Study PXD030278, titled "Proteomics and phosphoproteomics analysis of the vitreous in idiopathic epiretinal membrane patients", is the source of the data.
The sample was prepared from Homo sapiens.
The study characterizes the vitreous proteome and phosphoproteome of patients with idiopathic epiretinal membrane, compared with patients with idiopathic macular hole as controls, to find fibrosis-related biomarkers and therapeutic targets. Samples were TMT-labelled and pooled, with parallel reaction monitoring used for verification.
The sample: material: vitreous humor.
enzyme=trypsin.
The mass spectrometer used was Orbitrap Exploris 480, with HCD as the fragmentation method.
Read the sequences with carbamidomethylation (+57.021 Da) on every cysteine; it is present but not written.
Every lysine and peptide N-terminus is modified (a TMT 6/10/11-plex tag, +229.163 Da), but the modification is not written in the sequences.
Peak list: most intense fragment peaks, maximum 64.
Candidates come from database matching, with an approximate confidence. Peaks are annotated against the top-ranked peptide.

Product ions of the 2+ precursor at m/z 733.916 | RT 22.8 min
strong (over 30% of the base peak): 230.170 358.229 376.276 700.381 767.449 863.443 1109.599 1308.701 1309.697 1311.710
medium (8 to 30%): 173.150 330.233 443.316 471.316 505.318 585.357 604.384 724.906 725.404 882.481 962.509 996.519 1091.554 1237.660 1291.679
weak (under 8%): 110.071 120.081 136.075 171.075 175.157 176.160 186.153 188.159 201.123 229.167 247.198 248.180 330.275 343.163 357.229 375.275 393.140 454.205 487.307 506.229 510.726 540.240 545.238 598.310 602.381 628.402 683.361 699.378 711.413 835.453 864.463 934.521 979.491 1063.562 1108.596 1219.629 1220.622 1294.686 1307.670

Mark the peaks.
ion	m/z
y1 +K	376.276
y2 +E	505.318
y3 +V	604.384
y4 +Y	767.449
y5 +D	882.481
y6 +N	996.519
y7 +I	1109.599
b1 +Q	358.229
b2 +I	471.316
b3 +N	585.357
b4 +D	700.381
b5 +Y	863.443
b6 +V	962.509
b7 +E	1091.554
y2-H2O	487.307
y5-H2O	864.463
y6-NH3	979.491
b4-NH3	683.361
a1	330.233
a2	443.316
a5	835.453
a6	934.521
a7	1063.562
precursor-H2O++	724.906
precursor-NH3++	725.404
internal IND	343.163
internal NDY	393.140
imm. Y	136.075
whole tag	230.170

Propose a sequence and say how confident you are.
QINDYVEK
How sure: 99%

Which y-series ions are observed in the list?
y1, y2, y3, y4, y5, y6 and y7.

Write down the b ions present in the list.
b1, b2, b3, b4, b5, b6 and b7.